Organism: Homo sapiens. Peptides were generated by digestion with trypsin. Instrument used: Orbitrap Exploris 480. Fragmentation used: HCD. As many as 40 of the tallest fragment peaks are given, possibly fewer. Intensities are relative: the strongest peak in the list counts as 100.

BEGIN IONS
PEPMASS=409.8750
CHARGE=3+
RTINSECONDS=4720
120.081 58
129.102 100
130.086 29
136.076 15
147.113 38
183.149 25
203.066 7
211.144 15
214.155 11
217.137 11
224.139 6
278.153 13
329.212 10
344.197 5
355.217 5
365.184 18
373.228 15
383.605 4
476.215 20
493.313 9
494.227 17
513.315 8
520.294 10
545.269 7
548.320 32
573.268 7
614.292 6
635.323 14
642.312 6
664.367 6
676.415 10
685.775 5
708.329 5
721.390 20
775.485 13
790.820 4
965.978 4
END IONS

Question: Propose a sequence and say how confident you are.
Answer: KMIFDVESMK, 0.99

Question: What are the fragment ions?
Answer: 147.113 (y1), 278.153 (y2), 365.184 (y3), 494.227 (y4), 708.329 (y6), 373.228 (b3), 520.294 (b4), 635.323 (b5), 129.102 (y1-H2O), 130.086 (y1-NH3), 476.215 (y4-H2O), 355.217 (b3-H2O), 120.081 (imm(F))

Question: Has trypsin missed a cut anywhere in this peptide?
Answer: The number of missed sites is 1: after K1.

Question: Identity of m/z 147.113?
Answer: m/z 147.113 is identified as y1, representing the last residue (K), charge 1+.

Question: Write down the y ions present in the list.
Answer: y1, y2, y3, y4 and y6.

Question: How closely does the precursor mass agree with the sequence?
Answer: The theoretical m/z is 409.8752, which gives an error of -0.6 ppm.